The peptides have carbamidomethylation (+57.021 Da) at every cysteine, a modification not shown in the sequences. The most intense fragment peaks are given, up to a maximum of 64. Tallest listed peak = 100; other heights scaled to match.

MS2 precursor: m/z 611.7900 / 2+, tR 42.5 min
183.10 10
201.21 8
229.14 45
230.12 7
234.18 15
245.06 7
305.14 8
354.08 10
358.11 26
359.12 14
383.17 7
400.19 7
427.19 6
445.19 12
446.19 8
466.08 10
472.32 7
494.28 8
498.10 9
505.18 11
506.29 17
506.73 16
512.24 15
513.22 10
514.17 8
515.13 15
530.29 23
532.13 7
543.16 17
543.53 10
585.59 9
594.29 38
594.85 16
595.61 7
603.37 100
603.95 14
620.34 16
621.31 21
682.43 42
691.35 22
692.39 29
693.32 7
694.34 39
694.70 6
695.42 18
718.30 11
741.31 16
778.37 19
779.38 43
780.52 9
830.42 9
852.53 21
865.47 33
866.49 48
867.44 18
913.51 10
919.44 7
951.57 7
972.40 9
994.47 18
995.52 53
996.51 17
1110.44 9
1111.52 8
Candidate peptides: {"LDESSADSLASK": "almost certain, 99%"}
Formula: C49H83N13O23 | Precursor mass error: -5.7 ppm | Matched intensity: 23% | Cleavages seen: 8 of 11 | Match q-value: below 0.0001 | Protein match: Uncharacterized protein (AB1Y20_013583, A0AB34IFI7) | Protein positions: 1922-1933 | Protein's organism: Prymnesium parvum | Stretches of unproven order: L1-D2, S8-L9, S11-K12
Peak assignments:
  234.18 y2
  305.14 y3
  505.18 y5
  620.34 y6
  691.35 y7
  778.37 y8
  865.47 y9
  994.47 y10
  229.14 b2
  358.11 b3
  445.19 b4
  532.13 b5
  718.30 b7
  400.19 y4-H2O
  427.19 b4-H2O
  201.21 a2

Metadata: The biological material was derived from Prymnesium parvum. Experimental condition: strain: 12B1; material: lyophilized cell pellet; extract: tryptic peptides (urea/SDS lysate). Proteins were proteolysed with trypsin. Spectra were acquired by CID fragmentation; the instrument was Orbitrap Fusion. Low-resolution MS/MS; allow 0.5 m/z on fragment masses.